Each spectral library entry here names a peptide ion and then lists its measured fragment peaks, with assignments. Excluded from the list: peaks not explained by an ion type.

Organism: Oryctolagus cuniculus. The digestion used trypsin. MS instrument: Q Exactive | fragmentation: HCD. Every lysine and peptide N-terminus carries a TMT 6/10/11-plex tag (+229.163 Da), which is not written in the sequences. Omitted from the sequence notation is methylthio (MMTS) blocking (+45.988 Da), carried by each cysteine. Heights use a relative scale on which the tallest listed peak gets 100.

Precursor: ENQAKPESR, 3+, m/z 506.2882
112.087 19 R-NH3 immonium
158.092 16 y1-NH3+
175.119 63 y1+
199.108 12 int(PE-CO)
227.103 17 int(PE)
230.170 96 tag ion
245.124 13 y2-NH3+
262.151 100 y2+
314.135 7 int(PES)
331.217 13 a1+
359.213 21 b1+
458.773 12 y6++
471.220 16 y4-NH3+
473.256 12 b2+
488.246 32 y4+
500.283 7 p-H2O+++
515.308 44 b5++
573.317 7 a3+
579.826 13 y8++
601.315 20 b3+
628.355 24 b7++
672.351 24 b4+
Reliability: 99%

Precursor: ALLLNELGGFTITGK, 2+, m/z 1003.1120
230.170 100 tag ion
273.212 26 a1+
301.207 54 b1+
376.274 20 y1+
386.294 23 a2+
414.290 70 b2+
433.296 19 y2+
527.375 82 b3+
534.345 32 y3+
640.458 20 b4+
883.541 25 b6+
Reliability: 99%

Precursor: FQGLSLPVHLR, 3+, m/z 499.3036
110.072 50 H immonium
158.092 8 y1-NH3+
169.133 28 int(PV-CO)
175.119 36 y1+
197.128 8 int(PV)
213.134 15 y3++
223.156 8 int(HL-CO)
230.170 25 tag ion
237.134 11 int(VH)
251.150 17 int(HL)
288.203 15 y2+
311.195 18 y5++
334.188 20 int(PVH)
349.244 8 a1+
377.238 24 b1+
408.235 18 y3-NH3+
425.262 35 y3+
477.302 9 a2+
505.296 36 b2+
524.331 30 y4+
534.319 6 a3+
545.294 7 b3-NH3+
562.318 86 b3+
604.355 16 y5-NH3+
621.382 100 y5+
647.408 24 a4+
675.401 36 b4+
734.437 8 a5+
744.424 32 b5-H2O+
762.436 35 b5+
821.497 15 y7+
875.516 6 b6+
Reliability: 99%